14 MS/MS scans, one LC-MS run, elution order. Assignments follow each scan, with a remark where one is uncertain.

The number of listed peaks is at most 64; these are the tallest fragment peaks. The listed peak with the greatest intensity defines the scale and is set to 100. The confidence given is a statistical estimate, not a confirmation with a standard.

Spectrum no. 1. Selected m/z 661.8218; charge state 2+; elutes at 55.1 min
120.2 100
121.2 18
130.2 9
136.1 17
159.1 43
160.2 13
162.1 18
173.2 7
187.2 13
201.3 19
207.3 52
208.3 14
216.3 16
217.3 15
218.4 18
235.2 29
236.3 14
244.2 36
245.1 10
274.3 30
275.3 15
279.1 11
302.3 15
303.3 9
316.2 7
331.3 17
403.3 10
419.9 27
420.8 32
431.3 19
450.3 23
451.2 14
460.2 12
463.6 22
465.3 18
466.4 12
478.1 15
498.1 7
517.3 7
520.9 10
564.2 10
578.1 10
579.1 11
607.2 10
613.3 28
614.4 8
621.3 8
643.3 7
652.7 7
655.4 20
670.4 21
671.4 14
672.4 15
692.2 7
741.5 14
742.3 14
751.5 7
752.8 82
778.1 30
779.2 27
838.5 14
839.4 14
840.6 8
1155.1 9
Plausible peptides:
1. LSDDIGNFGEVR isolated at M+1 [fair]
2. LSDDIGN(+0.98)FGEVR [speculative]
Explained peaks (first sequence):
mz,ion
120.2,Imm-F
173.2,a2
201.3,b2
274.3,y2
316.2,b3
403.3,y3 or a4
431.3,b4
460.2,y4
607.2,y5
778.1,y7

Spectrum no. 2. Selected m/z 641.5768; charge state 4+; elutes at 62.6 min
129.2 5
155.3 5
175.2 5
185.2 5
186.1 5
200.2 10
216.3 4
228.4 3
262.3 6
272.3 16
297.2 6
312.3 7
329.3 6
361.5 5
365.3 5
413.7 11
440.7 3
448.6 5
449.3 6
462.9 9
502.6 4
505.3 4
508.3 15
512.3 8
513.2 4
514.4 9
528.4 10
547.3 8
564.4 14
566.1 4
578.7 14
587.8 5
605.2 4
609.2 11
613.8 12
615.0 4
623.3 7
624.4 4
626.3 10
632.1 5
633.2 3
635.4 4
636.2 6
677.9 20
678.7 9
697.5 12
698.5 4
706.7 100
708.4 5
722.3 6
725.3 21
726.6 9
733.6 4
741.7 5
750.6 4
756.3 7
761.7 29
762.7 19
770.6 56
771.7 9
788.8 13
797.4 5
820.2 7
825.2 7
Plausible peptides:
1. AGAPPGLFNVVQGGAATGQFLC(+57.02)HHR isolated at M+1 [fair]
Explained peaks:
mz,ion
129.2,b2
175.2,y1
200.2,b3
297.2,b4
312.3,y2
449.3,y3
462.9,b10++
564.4,b7
578.7,y9++
609.2,y4
613.8,y10++
677.9,y12++
697.5,y13-H2O++
706.7,y13++
722.3,y5
770.6,y14++
788.8,y22+++
820.2,y15++

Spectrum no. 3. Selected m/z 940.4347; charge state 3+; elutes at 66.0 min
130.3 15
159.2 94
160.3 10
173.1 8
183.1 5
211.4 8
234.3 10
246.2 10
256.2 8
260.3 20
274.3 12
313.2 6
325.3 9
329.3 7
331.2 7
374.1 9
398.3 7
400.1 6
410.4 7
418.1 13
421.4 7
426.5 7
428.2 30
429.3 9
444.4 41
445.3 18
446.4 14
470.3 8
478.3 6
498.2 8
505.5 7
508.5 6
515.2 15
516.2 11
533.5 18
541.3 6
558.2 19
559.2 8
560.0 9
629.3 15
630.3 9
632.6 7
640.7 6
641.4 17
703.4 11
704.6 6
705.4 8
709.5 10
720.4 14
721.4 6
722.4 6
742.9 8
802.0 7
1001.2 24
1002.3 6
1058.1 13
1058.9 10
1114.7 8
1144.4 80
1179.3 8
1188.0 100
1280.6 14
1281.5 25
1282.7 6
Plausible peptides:
1. DGSWSGDNPDSPWHPESPQ(+0.98)LANPLSK [fair]
2. DGSWSGDNPDSPWHPESPQLAN(+0.98)PLSK [speculative]
Explained peaks (first sequence):
mz,ion
130.3,y1-NH3
159.2,Imm-W
173.1,b2
234.3,y2
260.3,b3
329.3,y3-H2O
426.5,y4-H2O
428.2,b4-H2O
429.3,b4-H2O 13C
444.4,y4
515.2,b5-H2O
533.5,b5
558.2,y5
559.2,y5 13C
560.0,b11++
629.3,y6
641.4,y12++
705.4,b7
1001.2,y18++
1058.1,y19++
1144.4,y21++
1188.0,y22++
1280.6,y23++

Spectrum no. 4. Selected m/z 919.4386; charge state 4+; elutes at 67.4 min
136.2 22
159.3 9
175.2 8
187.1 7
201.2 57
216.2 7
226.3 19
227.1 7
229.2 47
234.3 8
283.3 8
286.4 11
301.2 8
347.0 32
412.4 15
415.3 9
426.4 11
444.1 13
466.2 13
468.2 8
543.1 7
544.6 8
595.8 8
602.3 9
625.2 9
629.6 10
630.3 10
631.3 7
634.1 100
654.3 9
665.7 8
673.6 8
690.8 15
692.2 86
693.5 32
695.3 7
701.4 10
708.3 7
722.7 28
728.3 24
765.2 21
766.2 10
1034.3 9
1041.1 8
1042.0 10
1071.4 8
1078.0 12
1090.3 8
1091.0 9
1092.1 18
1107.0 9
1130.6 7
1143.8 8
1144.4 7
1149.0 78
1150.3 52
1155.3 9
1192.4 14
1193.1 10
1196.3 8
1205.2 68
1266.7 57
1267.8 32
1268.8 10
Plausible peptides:
1. VEGGTWAVYERPNFSGHMYILPQGEYPEYQR isolated at M+1 [tentative]
2. VEGGTWAVYERPN(+0.98)FSGHMYILPQGEYPEYQR [speculative]
Explained peaks (first sequence):
mz,ion
136.2,Imm-Y
159.3,Imm-W
175.2,y1
201.2,a2
229.2,b2
347.0,y5++
444.1,b5
466.2,y3
602.3,a6
630.3,b6
634.1,y10++
692.2,y5
701.4,b7
728.3,b19+++
1034.3,y17++
1192.4,y30+++
1266.7,y10
1267.8,y10 13C

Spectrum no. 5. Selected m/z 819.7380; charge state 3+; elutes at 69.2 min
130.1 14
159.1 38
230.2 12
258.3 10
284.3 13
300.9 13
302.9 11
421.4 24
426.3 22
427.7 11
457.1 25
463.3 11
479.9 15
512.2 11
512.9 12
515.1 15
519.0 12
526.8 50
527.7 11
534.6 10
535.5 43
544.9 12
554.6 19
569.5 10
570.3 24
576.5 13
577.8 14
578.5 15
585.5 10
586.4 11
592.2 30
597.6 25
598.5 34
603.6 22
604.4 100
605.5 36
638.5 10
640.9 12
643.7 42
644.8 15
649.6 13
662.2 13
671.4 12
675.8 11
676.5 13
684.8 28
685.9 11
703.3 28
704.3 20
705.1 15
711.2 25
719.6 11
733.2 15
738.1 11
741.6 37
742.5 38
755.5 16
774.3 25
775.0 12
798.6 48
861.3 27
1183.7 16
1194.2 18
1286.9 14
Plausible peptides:
1. TGPFAEHSN(+0.98)QLWNISAVPSWSK [speculative]
2. TGPFAEHSNQ(+0.98)LWNISAVPSWSK [speculative]
3. TGPFAEHSNQLWNISAVPSWSK isolated at M+1 [speculative]
4. TGPFAEHSNQLWN(+0.98)ISAVPSWSK [speculative]
Explained peaks (first sequence):
mz,ion
130.1,y1-NH3
535.5,b10++
544.9,y10++
592.2,b11++
604.4,y5
605.5,y5 13C
662.2,y17+++
676.5,b12-H2O++
703.3,y6
742.5,b13++
774.3,y7
798.6,b14++
861.3,y8
1183.7,b11

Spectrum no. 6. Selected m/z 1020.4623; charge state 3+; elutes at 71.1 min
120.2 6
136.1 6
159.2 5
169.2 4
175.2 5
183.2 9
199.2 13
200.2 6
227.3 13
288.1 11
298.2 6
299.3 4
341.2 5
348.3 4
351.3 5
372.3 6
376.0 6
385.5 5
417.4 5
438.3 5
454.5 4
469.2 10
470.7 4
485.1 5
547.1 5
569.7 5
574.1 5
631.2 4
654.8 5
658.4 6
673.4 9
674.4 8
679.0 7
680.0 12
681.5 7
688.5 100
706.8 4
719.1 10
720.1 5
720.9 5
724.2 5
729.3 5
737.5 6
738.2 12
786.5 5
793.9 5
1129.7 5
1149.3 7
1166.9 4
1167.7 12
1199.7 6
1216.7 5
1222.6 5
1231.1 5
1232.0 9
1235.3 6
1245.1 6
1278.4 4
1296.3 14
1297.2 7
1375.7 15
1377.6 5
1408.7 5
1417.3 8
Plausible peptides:
1. LLNQEEGEYYNVPIPEGDEEGNMELR + a sodium ion in place of a proton (+21.982 Da) (site open) [good]
Organism: Mus musculus
Explained peaks:
mz,ion
136.1,Imm-Y
175.2,y1
199.2,a2
227.3,b2
288.1,y2
341.2,b3
469.2,b4
688.5,y12++ or b11++
719.1,y6
720.1,y6 13C
738.2,b12++ or b19+++
786.5,b13++
1149.3,y10
1166.9,y20++
1199.7,b21++
1232.0,y21++
1278.4,y11
1296.3,y22++
1375.7,y12 or b11
1417.3,y24++

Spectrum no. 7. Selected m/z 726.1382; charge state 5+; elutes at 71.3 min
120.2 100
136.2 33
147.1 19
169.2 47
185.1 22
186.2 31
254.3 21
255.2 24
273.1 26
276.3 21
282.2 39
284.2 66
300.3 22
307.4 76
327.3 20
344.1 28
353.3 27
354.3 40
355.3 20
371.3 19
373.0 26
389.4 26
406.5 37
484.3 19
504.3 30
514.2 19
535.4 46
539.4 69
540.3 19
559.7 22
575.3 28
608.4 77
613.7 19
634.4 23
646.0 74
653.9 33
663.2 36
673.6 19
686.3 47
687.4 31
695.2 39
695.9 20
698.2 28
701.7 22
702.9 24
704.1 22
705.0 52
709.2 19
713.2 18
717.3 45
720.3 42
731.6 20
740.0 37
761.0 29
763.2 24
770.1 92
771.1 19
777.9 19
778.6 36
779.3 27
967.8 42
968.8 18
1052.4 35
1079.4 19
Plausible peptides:
1. KAHC(+57.02)LSEVEHDTMPADLPAIAADFVEDQEVC(+57.02)K isolated at M+1 [fair]
Explained peaks:
mz,ion
120.2,Imm-F
147.1,y1
169.2,b3++
307.4,y2
389.4,y3-NH3
406.5,y3
535.4,y4
608.4,b16+++
646.0,b17+++
653.9,b11++
663.2,y5
770.1,b13++
778.6,y6
1052.4,b19++

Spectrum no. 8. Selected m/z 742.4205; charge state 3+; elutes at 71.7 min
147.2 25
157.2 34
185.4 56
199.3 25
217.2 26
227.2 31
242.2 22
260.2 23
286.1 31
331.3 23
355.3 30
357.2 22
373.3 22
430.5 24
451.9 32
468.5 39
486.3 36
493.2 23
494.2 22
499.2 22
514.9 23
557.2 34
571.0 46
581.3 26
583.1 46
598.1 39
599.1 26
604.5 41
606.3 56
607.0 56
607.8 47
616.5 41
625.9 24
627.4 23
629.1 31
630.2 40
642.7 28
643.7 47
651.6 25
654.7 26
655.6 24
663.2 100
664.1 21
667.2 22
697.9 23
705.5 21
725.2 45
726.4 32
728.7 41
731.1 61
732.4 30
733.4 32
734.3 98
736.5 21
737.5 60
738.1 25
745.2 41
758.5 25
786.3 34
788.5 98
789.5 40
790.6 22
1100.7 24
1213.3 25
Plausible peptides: no peptide assigned

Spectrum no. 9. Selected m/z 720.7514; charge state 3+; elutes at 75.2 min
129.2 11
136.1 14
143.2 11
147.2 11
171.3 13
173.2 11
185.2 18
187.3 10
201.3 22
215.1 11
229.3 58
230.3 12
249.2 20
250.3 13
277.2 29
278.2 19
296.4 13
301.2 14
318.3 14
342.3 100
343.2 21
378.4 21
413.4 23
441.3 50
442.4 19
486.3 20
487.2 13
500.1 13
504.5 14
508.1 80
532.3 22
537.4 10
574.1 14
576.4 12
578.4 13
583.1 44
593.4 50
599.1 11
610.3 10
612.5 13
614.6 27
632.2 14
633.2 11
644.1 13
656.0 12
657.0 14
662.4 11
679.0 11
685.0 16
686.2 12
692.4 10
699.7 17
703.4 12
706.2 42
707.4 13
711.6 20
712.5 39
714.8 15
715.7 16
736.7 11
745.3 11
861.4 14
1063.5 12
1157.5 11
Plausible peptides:
1. VELVPPTPAEIPTAIQSVK(+43.01)K [fair]
2. VELVPPTPAEIPTAIQSVKK(+43.01) [speculative]
Organism: Mus musculus
Explained peaks (first sequence):
mz,ion
129.2,y1-H2O
147.2,y1
201.3,a2
229.3,b2
301.2,y2-NH3
318.3,y2
342.3,b3
441.3,b4
442.4,b4 13C
504.5,y4
508.1,y9++ or b10-H2O++
574.1,b11++ or y16+++
699.7,b14-H2O++
736.7,b7

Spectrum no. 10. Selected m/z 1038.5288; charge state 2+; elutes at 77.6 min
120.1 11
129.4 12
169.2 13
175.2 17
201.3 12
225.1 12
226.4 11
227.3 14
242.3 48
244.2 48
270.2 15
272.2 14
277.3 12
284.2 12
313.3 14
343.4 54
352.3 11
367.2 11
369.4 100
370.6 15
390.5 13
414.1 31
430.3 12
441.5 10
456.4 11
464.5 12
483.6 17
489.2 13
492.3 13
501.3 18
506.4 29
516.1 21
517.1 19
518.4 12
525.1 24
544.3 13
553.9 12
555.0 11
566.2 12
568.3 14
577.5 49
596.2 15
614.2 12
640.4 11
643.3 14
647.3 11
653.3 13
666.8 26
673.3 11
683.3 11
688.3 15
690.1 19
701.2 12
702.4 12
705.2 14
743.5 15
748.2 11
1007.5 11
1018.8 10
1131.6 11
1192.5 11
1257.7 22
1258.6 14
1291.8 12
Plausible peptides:
1. DQVASLSSGVIQEALANNMK isolated at M+1 [good]
Organism: Mus musculus
Explained peaks:
mz,ion
227.3,b2-NH3
244.2,b2
343.4,b3
414.1,b4
489.2,y4-NH3
501.3,b5
506.4,y4
577.5,y5
614.2,b6
673.3,a7 or y6-NH3
683.3,b7-H2O
701.2,b7
743.5,y7-H2O
1131.6,y10

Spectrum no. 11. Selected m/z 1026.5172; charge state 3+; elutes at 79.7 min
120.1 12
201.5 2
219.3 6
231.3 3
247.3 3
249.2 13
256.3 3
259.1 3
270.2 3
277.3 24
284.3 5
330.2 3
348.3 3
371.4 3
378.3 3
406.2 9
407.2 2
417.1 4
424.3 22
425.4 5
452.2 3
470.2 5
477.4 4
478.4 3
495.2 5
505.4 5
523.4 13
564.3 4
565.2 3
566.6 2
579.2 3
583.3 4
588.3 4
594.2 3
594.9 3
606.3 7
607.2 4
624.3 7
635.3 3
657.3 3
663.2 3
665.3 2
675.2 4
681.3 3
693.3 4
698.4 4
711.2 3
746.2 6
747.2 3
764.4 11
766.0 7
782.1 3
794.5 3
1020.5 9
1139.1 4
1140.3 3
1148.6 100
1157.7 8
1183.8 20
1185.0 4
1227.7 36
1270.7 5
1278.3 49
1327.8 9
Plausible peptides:
1. EFFVTSAPWSVIDQ(+0.98)QAIHPELNGATYR [tentative]
2. EFFVTSAPWSVIDQQ(+0.98)AIHPELNGATYR [speculative]
Explained peaks (first sequence):
mz,ion
120.1,Imm-F
249.2,a2
259.1,b2-H2O
277.3,b2
284.3,y5++
406.2,b3-H2O
407.2,b3-H2O 13C
424.3,b3
425.4,b3 13C
505.4,b4-H2O
523.4,b4
606.3,b5-H2O
624.3,b5
681.3,y6
764.4,b7-H2O
794.5,y7
1020.5,y9
1148.6,y20++
1157.7,y10
1227.7,y22++
1270.7,y11
1278.3,y23++
1327.8,y24++

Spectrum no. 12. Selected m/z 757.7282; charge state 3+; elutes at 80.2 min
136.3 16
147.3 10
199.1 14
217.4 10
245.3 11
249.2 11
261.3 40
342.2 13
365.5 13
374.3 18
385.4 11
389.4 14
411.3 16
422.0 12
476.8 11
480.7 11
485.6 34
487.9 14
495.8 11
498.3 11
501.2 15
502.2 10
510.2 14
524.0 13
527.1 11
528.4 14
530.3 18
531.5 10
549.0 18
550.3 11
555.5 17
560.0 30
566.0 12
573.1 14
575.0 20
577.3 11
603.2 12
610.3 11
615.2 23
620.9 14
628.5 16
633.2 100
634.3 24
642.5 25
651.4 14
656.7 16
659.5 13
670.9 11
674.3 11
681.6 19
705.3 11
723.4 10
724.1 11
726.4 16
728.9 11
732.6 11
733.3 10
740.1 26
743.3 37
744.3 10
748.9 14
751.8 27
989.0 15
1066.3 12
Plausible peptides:
1. KTPMGIILDALEQQEDNINK isolated at M+1 [fair]
2. KTPMGIILDALEQ(+0.98)QEDNINK [speculative]
3. KTPMGIILDALEQQ(+0.98)EDNINK [speculative]
Organism: Mus musculus
Explained peaks (first sequence):
mz,ion
147.3,y1
261.3,y2
374.3,y3
485.6,b9++
498.3,b5-NH3
628.5,b6
633.2,b12-H2O++
651.4,y11++
732.6,y6
751.8,precursor-H2O+++

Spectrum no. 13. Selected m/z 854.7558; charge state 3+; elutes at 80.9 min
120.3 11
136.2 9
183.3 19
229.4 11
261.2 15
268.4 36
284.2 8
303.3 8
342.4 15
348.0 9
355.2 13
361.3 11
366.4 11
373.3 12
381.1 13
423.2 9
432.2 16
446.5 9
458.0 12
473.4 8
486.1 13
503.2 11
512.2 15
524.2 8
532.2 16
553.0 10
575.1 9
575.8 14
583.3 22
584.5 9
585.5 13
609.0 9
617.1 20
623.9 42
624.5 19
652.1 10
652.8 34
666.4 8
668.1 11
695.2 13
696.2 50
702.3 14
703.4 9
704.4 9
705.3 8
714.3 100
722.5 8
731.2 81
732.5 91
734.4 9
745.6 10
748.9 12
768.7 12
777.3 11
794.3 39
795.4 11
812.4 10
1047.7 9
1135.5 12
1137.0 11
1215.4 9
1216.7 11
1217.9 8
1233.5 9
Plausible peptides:
1. VYC(+57.02)ENQPMLPIGLSDIPGEAMVK isolated at M+1 [speculative]
Explained peaks:
mz,ion
136.2,Imm-Y
366.4,y7++
423.2,b3
524.2,a4 or y10++
609.0,y12++
666.4,b5
702.3,b12++
714.3,y14++
731.2,y7
777.3,b6-NH3
794.3,b6
795.4,b6 13C
1135.5,b9
1215.4,b10-NH3
1216.7,y12
1217.9,y12 13C

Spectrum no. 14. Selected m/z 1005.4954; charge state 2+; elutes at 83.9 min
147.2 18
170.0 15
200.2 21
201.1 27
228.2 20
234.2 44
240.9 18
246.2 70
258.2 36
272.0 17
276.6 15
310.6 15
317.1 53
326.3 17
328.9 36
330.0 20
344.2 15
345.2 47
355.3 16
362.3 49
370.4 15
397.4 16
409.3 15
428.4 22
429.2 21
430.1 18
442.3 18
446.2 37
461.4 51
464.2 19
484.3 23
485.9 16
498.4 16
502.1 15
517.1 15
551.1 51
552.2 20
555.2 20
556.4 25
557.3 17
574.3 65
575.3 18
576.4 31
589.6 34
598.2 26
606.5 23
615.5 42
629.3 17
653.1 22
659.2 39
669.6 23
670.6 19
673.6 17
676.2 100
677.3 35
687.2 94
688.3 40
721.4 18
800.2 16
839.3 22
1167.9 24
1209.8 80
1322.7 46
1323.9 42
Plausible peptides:
1. NMAEQIIQEIYSQVQSK isolated at M+1 [fair]
2. NMAEQIIQ(+0.98)EIYSQVQSK [speculative]
Organism: Mus musculus
Explained peaks (first sequence):
mz,ion
147.2,y1
228.2,b2-H2O
234.2,y2
246.2,b2
317.1,b3
344.2,y3-H2O
362.3,y3
428.4,b4-H2O
446.2,b4
461.4,y4
556.4,b5-H2O
574.3,b5
575.3,b5 13C
589.6,y5
676.2,y6
677.3,y6 13C
687.2,b6
688.3,b6 13C
800.2,b7
839.3,y7
1209.8,y10
1322.7,y11
1323.9,y11 13C

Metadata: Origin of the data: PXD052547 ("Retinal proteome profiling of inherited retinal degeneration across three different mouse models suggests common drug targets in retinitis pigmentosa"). Organism(s): Mus musculus. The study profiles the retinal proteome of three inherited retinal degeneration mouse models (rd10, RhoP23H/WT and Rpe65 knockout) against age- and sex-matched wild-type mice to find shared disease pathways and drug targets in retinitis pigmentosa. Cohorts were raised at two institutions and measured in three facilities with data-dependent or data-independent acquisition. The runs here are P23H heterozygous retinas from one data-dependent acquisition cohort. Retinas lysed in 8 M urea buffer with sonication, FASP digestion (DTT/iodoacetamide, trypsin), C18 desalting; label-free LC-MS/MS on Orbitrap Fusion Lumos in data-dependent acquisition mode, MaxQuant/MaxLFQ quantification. Sample details: material: retina; genotype: RhoP23H/WT heterozygous; health: retinitis pigmentosa model (autosomal dominant). Cleavage enzyme: trypsin. Mass spectrometer: Orbitrap Fusion Lumos. Fragmentation method: HCD. Fragment masses are of low resolution, good to about 0.5 m/z.